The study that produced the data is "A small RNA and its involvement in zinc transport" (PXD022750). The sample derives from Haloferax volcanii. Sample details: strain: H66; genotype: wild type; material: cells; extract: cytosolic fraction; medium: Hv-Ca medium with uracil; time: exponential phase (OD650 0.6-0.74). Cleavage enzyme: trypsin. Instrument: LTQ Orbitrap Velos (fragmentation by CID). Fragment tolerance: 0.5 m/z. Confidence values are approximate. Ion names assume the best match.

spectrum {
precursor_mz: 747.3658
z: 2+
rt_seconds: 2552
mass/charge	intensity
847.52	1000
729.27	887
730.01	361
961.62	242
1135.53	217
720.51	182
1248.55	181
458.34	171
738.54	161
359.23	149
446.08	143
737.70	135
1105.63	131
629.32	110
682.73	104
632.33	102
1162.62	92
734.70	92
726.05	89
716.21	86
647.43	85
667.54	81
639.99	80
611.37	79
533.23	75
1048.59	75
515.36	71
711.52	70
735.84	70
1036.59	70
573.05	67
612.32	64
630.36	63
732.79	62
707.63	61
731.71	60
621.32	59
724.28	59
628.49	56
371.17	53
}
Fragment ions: 359.23 = y3 +IAR, 458.34 = y4 +V, 621.32 = y5 +Y, 847.52 = y7 +PE, 961.62 = y8 +N, 1048.59 = y9 +S, 1105.63 = y10 +G, 1162.62 = y11 +G, 632.33 = y12^2 +T, 682.73 = y13^2 +T, 446.08 = b5, 533.23 = b6 +S, 647.43 = b7 +N, 1036.59 = b10 +PEY, 1135.53 = b11 +V, 1248.55 = b12 +I, 371.17 = b4-H2O, 515.36 = b6-H2O, 629.32 = b7-H2O, 738.54 = p-H2O^2
Interpretation: (ac)-STTGGSNPEYVIAR - 0.99
Intensity explained: 55% | Source protein: A-type ATP synthase subunit C (atpC, Q48330) | Protein positions: 2-15 | Protein's organism: Haloferax volcanii | Stretches of unproven order: P8-E9, A13-R14